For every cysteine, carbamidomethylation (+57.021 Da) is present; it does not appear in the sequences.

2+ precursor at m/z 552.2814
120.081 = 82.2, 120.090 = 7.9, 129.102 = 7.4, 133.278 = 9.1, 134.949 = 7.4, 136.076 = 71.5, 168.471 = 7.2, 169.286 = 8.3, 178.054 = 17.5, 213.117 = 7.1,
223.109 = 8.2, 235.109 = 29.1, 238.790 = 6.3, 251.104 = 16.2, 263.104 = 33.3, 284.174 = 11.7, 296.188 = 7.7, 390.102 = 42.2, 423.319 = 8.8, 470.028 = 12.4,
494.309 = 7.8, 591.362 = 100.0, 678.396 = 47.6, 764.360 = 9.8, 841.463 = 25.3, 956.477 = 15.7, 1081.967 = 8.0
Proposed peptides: {"FDYSPPLHK": 0.99}
Modifications: none | Chemical formula: C53H74N12O14 | Error: +3.2 ppm | Explained intensity: 75% | Bond coverage: 6 of 8 | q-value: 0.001 | From protein: Bcl-2-associated transcription factor 1 (BCLAF1, Q9NYF8) | Residues: 509-517 | Taxon: Homo sapiens | Order not fixed by the main ion series: P6-L7, H8-K9
Labelled peaks:
120.081 = 82.2 <Imm-F>, 120.090 = 7.9 <unknown>, 129.102 = 7.4 <y1-18>, 133.278 = 9.1 <unknown>, 134.949 = 7.4 <unknown>, 136.076 = 71.5 <Imm-Y>, 168.471 = 7.2 <unknown>, 169.286 = 8.3 <unknown>, 178.054 = 17.5 <unknown>, 213.117 = 7.1 <unknown>,
223.109 = 8.2 <YS-28 internal>, 235.109 = 29.1 <a2>, 238.790 = 6.3 <unknown>, 251.104 = 16.2 <YS internal>, 263.104 = 33.3 <b2>, 284.174 = 11.7 <y2>, 296.188 = 7.7 <y5(2+)>, 390.102 = 42.2 <unknown>, 423.319 = 8.8 <unknown>, 470.028 = 12.4 <unknown>,
494.309 = 7.8 <y4>, 591.362 = 100.0 <y5>, 678.396 = 47.6 <y6>, 764.360 = 9.8 <unknown>, 841.463 = 25.3 <y7>, 956.477 = 15.7 <y8>, 1081.967 = 8.0 <unknown>

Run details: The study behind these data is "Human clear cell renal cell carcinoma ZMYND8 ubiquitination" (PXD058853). Material from Homo sapiens was analysed. Enzymatic digestion was performed using trypsin. The instrument used was LTQ Orbitrap Elite. Charge deconvolution was applied to those fragments whose charge was readable.